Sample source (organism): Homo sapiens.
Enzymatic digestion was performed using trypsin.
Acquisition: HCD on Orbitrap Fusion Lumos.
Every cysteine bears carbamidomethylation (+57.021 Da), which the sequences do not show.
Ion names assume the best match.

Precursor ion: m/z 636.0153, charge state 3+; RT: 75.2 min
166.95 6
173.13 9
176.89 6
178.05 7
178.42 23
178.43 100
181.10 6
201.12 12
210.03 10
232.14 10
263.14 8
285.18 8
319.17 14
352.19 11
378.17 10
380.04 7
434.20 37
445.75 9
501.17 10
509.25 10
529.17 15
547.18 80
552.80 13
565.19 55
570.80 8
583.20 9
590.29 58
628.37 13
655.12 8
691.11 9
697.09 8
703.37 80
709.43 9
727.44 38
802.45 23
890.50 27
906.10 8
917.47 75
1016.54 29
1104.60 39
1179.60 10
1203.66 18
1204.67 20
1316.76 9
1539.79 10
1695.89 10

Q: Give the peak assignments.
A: int. TV-CO 173.13; int. TV 201.12; y2 232.14; int. VY 263.14; y3 319.17; y6²⁺ 352.19; int. YVD 378.17; y4 434.20; b8²⁺ 445.75; b10²⁺ 552.80; y5 590.29; b6 628.37; y6 703.37; b7-H2O 709.43; b7 727.44; y7 802.45; b8 890.50; y8 917.47; y9 1016.54; b10 1104.60; y10 1179.60; b11 1203.66; b11 iso1 1204.67; b12 1316.76

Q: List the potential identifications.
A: VKDLATVYVDVLK[Formyl]DSGR (90%)

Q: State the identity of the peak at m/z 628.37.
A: m/z 628.37 = b6; the first 6 residues (VKDLAT), charge 1+.

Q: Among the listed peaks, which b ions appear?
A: b6, b7, b8, b10, b11 and b12.

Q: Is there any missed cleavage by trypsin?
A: Missed sites: 1, after K2.